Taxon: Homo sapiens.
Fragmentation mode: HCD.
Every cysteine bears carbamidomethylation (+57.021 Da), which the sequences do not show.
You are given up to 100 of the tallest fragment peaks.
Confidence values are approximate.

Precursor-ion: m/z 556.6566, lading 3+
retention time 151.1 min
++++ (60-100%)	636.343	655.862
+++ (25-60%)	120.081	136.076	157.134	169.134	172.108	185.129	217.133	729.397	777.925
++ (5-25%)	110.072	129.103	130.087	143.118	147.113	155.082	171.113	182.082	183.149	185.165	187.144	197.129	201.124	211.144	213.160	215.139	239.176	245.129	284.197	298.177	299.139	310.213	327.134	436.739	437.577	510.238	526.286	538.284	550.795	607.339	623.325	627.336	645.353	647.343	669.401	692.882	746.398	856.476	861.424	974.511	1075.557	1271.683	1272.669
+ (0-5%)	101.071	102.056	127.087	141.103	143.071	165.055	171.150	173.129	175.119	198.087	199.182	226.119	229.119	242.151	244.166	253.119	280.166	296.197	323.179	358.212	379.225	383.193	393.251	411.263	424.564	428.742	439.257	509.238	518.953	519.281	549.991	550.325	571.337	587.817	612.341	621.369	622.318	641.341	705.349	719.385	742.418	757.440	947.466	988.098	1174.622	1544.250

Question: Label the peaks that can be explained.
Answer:
ion	m/z
y1+ +K	147.113
y5+	645.353
y5++	323.179
y6+ +T	746.398
y7+ +D	861.424
y8+ +L	974.511
y9+ +T	1075.557
y9++	538.284
y10+ +V	1174.622
y10++	587.817
y11+ +P	1271.683
y11++	636.343
y12++ +L	692.882
y13++ +V	742.418
b2+ +IA	185.129
b3+ +V	284.197
y1-H2O+	129.103
y1-NH3+	130.087
y11-H2O++	627.336
a2+	157.134
int. PVT-H2O	280.166
int. PVT	298.177
int. VLP	310.213
int. LPVT	411.263
int. PVTLD	526.286

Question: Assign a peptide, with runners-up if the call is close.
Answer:
- IAVLPVTLDTPMNRK | confident

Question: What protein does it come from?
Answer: Dihydropteridine reductase (QDPR, P09417), residues 178 to 192.

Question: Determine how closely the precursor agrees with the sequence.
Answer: Using the theoretical m/z of 556.6553, one obtains an error of +2.4 ppm.

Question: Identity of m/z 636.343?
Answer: m/z 636.343 is labelled y11++, which refers to the last 11 residues (PVTLDTPMNRK), charge 2+.

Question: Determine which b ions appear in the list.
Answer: b2 and b3.